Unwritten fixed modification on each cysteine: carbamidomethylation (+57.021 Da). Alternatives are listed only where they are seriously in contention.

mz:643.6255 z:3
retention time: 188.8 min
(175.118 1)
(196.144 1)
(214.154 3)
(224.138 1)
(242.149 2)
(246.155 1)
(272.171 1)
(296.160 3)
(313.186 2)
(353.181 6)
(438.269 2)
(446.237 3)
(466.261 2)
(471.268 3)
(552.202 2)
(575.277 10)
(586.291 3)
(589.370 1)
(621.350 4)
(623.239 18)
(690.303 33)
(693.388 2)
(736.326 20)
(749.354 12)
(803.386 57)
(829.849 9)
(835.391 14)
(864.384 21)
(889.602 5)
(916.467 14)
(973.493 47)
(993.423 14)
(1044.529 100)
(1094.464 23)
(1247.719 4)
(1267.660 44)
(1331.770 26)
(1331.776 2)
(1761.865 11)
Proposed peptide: [Acetyl]-AHDGEALVTEDYDQAPR (confidence 0.99)
Mods: acetylation on the N-terminus
Elemental formula: C81H121N23O32
Calculated mass: 1927.8548 Da
Precursor error: -0.1 ppm
Explained intensity: 25%
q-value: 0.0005
What each peak is: 1094.46: y9, 864.38: y7, 736.33: b7, 623.24: b6, 993.42: y8, 835.39: b8, 749.35: y6, 471.27: y4, 586.29: y5, 552.20: b5, 175.12: y1, 272.17: y2

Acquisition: Organism: Physcomitrium patens. Proteins were cut into peptides with trypsin. The experiment used LTQ Orbitrap Velos as its mass spectrometer.